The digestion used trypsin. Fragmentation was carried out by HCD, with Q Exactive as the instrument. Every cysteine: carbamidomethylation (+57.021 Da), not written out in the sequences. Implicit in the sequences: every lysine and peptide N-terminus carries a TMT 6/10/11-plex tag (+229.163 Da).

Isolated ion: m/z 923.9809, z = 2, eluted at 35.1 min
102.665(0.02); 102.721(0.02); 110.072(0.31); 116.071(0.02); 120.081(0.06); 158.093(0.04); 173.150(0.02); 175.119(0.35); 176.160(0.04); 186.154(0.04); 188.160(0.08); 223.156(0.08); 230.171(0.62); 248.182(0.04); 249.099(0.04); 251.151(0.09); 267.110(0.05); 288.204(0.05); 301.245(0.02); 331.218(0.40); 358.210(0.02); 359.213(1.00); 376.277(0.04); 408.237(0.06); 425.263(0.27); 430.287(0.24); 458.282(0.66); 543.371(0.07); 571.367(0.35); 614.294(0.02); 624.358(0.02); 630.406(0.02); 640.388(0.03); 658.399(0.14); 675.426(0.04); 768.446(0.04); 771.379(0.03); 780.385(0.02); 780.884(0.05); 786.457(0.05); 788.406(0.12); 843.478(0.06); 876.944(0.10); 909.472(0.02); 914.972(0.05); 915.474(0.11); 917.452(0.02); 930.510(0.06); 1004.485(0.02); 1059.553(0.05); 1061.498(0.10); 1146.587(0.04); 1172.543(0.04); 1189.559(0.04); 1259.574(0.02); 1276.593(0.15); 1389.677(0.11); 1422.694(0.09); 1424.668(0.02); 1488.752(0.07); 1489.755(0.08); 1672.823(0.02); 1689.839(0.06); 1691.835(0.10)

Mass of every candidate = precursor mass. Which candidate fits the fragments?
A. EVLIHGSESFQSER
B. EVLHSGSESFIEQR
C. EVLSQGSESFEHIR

It is C, EVLSQGSESFEHIR. Compare the matched b and y ions: 8 for A, 8 for B and 22 for C.

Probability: 0.99
Ion assignments: b1 359.213, b2 458.282, tag ion 230.171, a1 331.218, b3 571.367, y1 175.119, Imm-H 110.072, y3 425.263, a2 430.287, y11 1276.593, b4 658.399, y6 788.406, p-17^2 915.474, y12 1389.677, y9 1061.498, b11 1422.694, internal HI 251.151, internal HI-28 223.156, y13 13C 1489.755, y13 1488.752, a3 543.371, b6 843.478, y3-17 408.237, b7 930.510, Imm-F 120.081, b5 786.457, internal EH 267.110, p-18^2 914.972, y2 288.204, b8 1059.553, b9 1146.587, y10-17 1172.543, b5-18 768.446, internal EH-18 249.099, y10 1189.559, y1-17 158.093, b4-18 640.388, y6-17 771.379, b12^2 780.385, y8 1004.485, y7 917.452, a4 630.406, y11-17 1259.574